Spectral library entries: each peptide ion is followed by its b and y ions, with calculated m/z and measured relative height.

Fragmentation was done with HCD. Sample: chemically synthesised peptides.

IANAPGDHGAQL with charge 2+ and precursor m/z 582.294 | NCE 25
m_z:132.102 i:1 label:y1
m_z:185.128 i:19 label:b2
m_z:260.160 i:3 label:y2
m_z:299.171 i:27 label:b3
m_z:370.208 i:27 label:b4
m_z:397.693 i:11 label:y8++
m_z:433.212 i:2 label:y9++
m_z:490.233 i:7 label:y10++
m_z:516.747 i:11 label:b11++
m_z:525.278 i:3 label:y5
m_z:525.752 i:6 label:y11++
m_z:697.326 i:4 label:y7
m_z:776.369 i:2 label:b8
m_z:794.379 i:100 label:y8
m_z:865.416 i:16 label:y9
m_z:904.427 i:6 label:b10
m_z:979.459 i:33 label:y10
m_z:1032.486 i:2 label:b11
m_z:1050.496 i:13 label:y11

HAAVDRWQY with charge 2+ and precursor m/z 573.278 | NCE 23
m_z:182.081 i:2 label:y1
m_z:209.103 i:77 label:b2
m_z:280.140 i:13 label:b3
m_z:310.140 i:2 label:y2
m_z:379.209 i:9 label:b4
m_z:418.712 i:2 label:b7++
m_z:482.741 i:39 label:b8++
m_z:494.236 i:5 label:b5
m_z:496.219 i:2 label:y3
m_z:504.749 i:2 label:y8++
m_z:650.337 i:3 label:b6
m_z:652.320 i:7 label:y4
m_z:767.347 i:14 label:y5
m_z:836.416 i:3 label:b7
m_z:866.416 i:25 label:y6
m_z:937.453 i:100 label:y7
m_z:964.475 i:2 label:b8
m_z:1008.490 i:53 label:y8

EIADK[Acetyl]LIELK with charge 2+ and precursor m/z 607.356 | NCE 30
m_z:147.113 i:19 label:y1
m_z:243.134 i:23 label:b2
m_z:260.197 i:26 label:y2
m_z:314.171 i:2 label:b3
m_z:389.239 i:34 label:y3
m_z:393.260 i:7 label:y6++
m_z:450.774 i:12 label:y7++
m_z:486.292 i:22 label:y8++
m_z:502.324 i:36 label:y4
m_z:542.834 i:3 label:y9++
m_z:599.304 i:4 label:b5
m_z:615.408 i:39 label:y5
m_z:712.388 i:10 label:b6
m_z:785.513 i:25 label:y6
m_z:825.472 i:4 label:b7
m_z:900.540 i:40 label:y7
m_z:971.577 i:100 label:y8

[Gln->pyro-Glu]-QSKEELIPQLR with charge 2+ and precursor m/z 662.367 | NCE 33
m_z:175.119 i:8 label:y1
m_z:288.203 i:2 label:y2
m_z:327.166 i:6 label:b3
m_z:416.262 i:3 label:y3
m_z:456.209 i:17 label:b4
m_z:513.314 i:100 label:y4
m_z:563.335 i:3 label:y9++
m_z:585.251 i:11 label:b5
m_z:626.398 i:26 label:y5
m_z:698.336 i:13 label:b6
m_z:739.482 i:22 label:y6
m_z:811.420 i:7 label:b7
m_z:868.525 i:20 label:y7
m_z:997.568 i:13 label:y8

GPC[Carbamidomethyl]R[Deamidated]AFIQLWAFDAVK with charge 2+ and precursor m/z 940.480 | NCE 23
m_z:147.113 i:13 label:y1
m_z:246.181 i:10 label:y2
m_z:315.112 i:37 label:b3
m_z:432.245 i:11 label:y4
m_z:472.197 i:14 label:b4
m_z:543.234 i:17 label:b5
m_z:579.314 i:15 label:y5
m_z:650.351 i:43 label:y6
m_z:690.303 i:13 label:b6
m_z:836.430 i:59 label:y7
m_z:931.445 i:48 label:b8
m_z:949.514 i:52 label:y8
m_z:1077.573 i:83 label:y9
m_z:1190.657 i:70 label:y10
m_z:1337.725 i:100 label:y11
m_z:1408.762 i:56 label:y12

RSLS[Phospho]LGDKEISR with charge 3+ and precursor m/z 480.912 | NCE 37
m_z:175.119 i:33 label:y1
m_z:262.151 i:19 label:y2
m_z:316.690 i:14 label:y5++
m_z:357.224 i:6 label:b3
m_z:374.203 i:5 label:y6++
m_z:375.235 i:58 label:y3
m_z:402.714 i:14 label:y7++
m_z:459.256 i:3 label:y8++
m_z:504.278 i:100 label:y4
m_z:524.223 i:6 label:b4
m_z:632.373 i:45 label:y5
m_z:747.400 i:18 label:y6
m_z:804.421 i:61 label:y7
m_z:809.355 i:2 label:b7

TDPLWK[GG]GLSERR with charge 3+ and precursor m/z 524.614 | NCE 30
m_z:166.114 i:2 label:y2++
m_z:175.119 i:2 label:y1
m_z:217.082 i:11 label:b2
m_z:331.220 i:2 label:y2
m_z:359.204 i:2 label:y6++
m_z:480.273 i:5 label:y7++
m_z:573.312 i:30 label:y8++
m_z:629.854 i:19 label:y9++
m_z:678.381 i:100 label:y10++
m_z:735.894 i:5 label:y11++

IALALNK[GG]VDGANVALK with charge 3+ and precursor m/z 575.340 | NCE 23
m_z:147.113 i:10 label:y1
m_z:185.128 i:40 label:b2
m_z:260.197 i:18 label:y2
m_z:298.213 i:8 label:b3
m_z:331.234 i:3 label:y3
m_z:369.250 i:9 label:b4
m_z:394.219 i:4 label:y8++
m_z:443.753 i:2 label:y9++
m_z:469.295 i:6 label:b8++
m_z:482.334 i:5 label:b5
m_z:526.809 i:3 label:b9++
m_z:564.822 i:4 label:y10++
m_z:615.382 i:2 label:y6
m_z:621.844 i:13 label:y11++
m_z:672.404 i:12 label:y7
m_z:678.386 i:25 label:y12++
m_z:697.394 i:2 label:b13++
m_z:713.904 i:35 label:y13++
m_z:770.446 i:100 label:y14++
m_z:787.431 i:39 label:y8
m_z:805.965 i:33 label:y15++
m_z:838.515 i:5 label:b7
m_z:886.499 i:6 label:y9

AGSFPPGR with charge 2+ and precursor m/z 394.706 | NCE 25
m_z:129.066 i:4 label:b2
m_z:175.119 i:3 label:y1
m_z:213.627 i:26 label:y4++
m_z:216.098 i:9 label:b3
m_z:287.161 i:5 label:y5++
m_z:329.193 i:11 label:y3
m_z:363.166 i:1 label:b4
m_z:426.246 i:100 label:y4
m_z:573.314 i:10 label:y5
m_z:660.346 i:6 label:y6
m_z:717.368 i:5 label:y7

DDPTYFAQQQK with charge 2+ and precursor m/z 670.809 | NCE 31
m_z:147.113 i:9 label:y1
m_z:231.061 i:10 label:b2
m_z:275.171 i:10 label:y2
m_z:328.114 i:5 label:b3
m_z:403.230 i:12 label:y3
m_z:429.162 i:13 label:b4
m_z:456.732 i:1 label:y7++
m_z:531.289 i:17 label:y4
m_z:555.783 i:80 label:y9++
m_z:592.225 i:8 label:b5
m_z:602.326 i:56 label:y5
m_z:613.296 i:1 label:y10++
m_z:739.293 i:7 label:b6
m_z:749.394 i:100 label:y6
m_z:810.330 i:1 label:b7
m_z:912.457 i:84 label:y7
m_z:1013.505 i:40 label:y8
m_z:1110.558 i:15 label:y9

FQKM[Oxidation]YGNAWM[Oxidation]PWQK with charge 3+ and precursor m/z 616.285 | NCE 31
m_z:147.113 i:13 label:y1
m_z:275.171 i:17 label:y2
m_z:276.134 i:24 label:b2
m_z:279.655 i:6 label:y4++
m_z:353.173 i:3 label:y5++
m_z:386.178 i:2 label:b6++
m_z:404.229 i:3 label:b3
m_z:443.200 i:6 label:b7++
m_z:446.213 i:5 label:y6++
m_z:461.251 i:12 label:y3
m_z:478.718 i:7 label:b8++
m_z:481.731 i:1 label:y7++
m_z:551.265 i:5 label:b4
m_z:558.303 i:100 label:y4
m_z:571.758 i:4 label:b9++
m_z:645.276 i:3 label:b10++
m_z:705.339 i:33 label:y5
m_z:714.328 i:3 label:b5
m_z:771.349 i:4 label:b6
m_z:786.360 i:9 label:y12++
m_z:885.392 i:4 label:b7
m_z:891.418 i:20 label:y6
m_z:956.429 i:7 label:b8
m_z:962.455 i:7 label:y7
m_z:1076.498 i:3 label:y8
m_z:1133.520 i:2 label:y9
m_z:1142.509 i:1 label:b9
m_z:1296.583 i:2 label:y10

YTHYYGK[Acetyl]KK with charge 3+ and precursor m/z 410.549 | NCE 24
m_z:147.113 i:5 label:y1
m_z:251.671 i:1 label:y4++
m_z:265.118 i:10 label:b2
m_z:275.208 i:3 label:y2
m_z:333.203 i:2 label:y5++
m_z:402.177 i:10 label:b3
m_z:414.734 i:12 label:y6++
m_z:445.313 i:2 label:y3
m_z:483.264 i:100 label:y7++
m_z:502.335 i:13 label:y4
m_z:533.788 i:95 label:y8++
m_z:565.241 i:2 label:b4
m_z:665.398 i:14 label:y5
m_z:828.461 i:20 label:y6

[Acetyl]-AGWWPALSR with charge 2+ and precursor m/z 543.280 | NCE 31
m_z:171.076 i:2 label:b2
m_z:175.119 i:37 label:y1
m_z:262.151 i:5 label:y2
m_z:272.166 i:6 label:y5++
m_z:357.156 i:49 label:b3
m_z:365.206 i:7 label:y6++
m_z:375.235 i:5 label:y3
m_z:446.272 i:6 label:y4
m_z:729.404 i:100 label:y6
m_z:915.484 i:2 label:y7
m_z:972.505 i:2 label:y8

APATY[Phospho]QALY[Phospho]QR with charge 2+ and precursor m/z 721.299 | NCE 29
m_z:169.097 i:23 label:b2
m_z:175.119 i:11 label:y1
m_z:240.134 i:20 label:b3
m_z:303.178 i:9 label:y2
m_z:341.182 i:5 label:b4
m_z:546.207 i:28 label:y3
m_z:601.736 i:5 label:y8++
m_z:637.254 i:10 label:y9++
m_z:659.291 i:22 label:y4
m_z:685.781 i:100 label:y10++
m_z:730.328 i:31 label:y5
m_z:783.307 i:5 label:b7
m_z:858.387 i:4 label:y6
m_z:896.391 i:4 label:b8
m_z:1101.417 i:29 label:y7
m_z:1202.464 i:42 label:y8
m_z:1273.501 i:34 label:y9